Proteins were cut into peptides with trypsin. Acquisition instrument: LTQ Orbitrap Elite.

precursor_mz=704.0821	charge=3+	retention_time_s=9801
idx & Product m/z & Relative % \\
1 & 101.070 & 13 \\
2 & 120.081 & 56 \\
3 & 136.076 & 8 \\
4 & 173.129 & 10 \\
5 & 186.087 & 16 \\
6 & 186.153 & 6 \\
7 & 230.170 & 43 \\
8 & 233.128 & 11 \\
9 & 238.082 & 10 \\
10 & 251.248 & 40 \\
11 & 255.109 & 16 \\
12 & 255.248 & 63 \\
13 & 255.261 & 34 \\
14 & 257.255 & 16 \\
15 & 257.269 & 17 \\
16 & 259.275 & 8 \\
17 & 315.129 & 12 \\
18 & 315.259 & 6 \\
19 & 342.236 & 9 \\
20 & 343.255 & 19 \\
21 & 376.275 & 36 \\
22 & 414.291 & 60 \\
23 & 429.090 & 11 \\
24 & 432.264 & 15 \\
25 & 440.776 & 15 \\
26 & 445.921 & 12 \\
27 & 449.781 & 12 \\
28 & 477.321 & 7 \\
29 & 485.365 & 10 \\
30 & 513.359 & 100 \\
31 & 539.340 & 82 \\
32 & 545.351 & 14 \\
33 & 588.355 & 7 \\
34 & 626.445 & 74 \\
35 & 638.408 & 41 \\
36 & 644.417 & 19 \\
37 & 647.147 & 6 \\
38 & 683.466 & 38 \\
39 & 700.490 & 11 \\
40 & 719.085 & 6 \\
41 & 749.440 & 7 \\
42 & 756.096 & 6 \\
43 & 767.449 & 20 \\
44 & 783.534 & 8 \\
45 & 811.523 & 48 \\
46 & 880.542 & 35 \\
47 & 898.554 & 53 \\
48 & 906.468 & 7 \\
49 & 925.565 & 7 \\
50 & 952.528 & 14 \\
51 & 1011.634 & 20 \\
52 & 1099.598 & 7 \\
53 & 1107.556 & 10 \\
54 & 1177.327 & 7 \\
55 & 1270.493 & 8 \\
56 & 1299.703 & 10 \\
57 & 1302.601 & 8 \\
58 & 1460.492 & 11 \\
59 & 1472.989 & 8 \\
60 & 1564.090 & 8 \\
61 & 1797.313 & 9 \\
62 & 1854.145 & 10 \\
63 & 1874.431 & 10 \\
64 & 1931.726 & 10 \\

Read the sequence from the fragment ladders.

The precursor appears at m/z 704.0821 with charge 3+; its neutral mass is 2109.224 Da.

y series, C-terminal end first, starting from the mass of water plus a proton (19.018):
y1 376.275: +357.257 = K(+229.16)
y2 539.340: +163.065 = Y
y3 638.408: +99.068 = V
y4 767.449: +129.041 = E
y6 952.528: +185.079 = a gap that fits A + N, or G + Q (order open)
y7 1099.598: +147.070 = F
y9 1299.703: +200.105 = a gap that fits L/I + S, or T + V (order open)
From the final y ion to the full peptide (MH+): 810.53 = a stretch of undetermined residues

Here is the b series, read from the N-terminus and starting from a proton (1.007):
b1 343.255: +342.248 = L/I with the terminal +229.16
b2 414.291: +71.036 = A
b3 513.359: +99.068 = V
b4 626.445: +113.086 = L/I
b5 683.466: +57.021 = G
b6 811.523: +128.057 = Q
b7 898.554: +87.031 = S
b8 1011.634: +113.080 = L/I

The steps fix (tmt)-LAVLGQSLF[185.079]EVYK(tmt), where a mass stands for residues that they leave open. Read L as L or I.

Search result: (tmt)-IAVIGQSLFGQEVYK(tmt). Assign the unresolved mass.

Gap 185.079 -> GQ (185.080)
The whole peptide comes to 2109.224 Da, against 2109.224 measured.

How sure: 0.99
Ion assignments: 101.070 (imm Q); 120.081 (imm F); 136.076 (imm Y); 186.087 (GQ internal); 230.170 (intact tag); 315.129 (GQE internal); 315.259 (a1+); 343.255 (b1+); 376.275 (y1+); 414.291 (b2+); 485.365 (a3+); 513.359 (b3+); 539.340 (y2+); 626.445 (b4+); 638.408 (y3+); 683.466 (b5+); 749.440 (y4-H2O+); 767.449 (y4+); 783.534 (a6+); 811.523 (b6+); 880.542 (b7-H2O+); 898.554 (b7+); 952.528 (y6+); 1011.634 (b8+); 1099.598 (y7+); 1299.703 (y9+)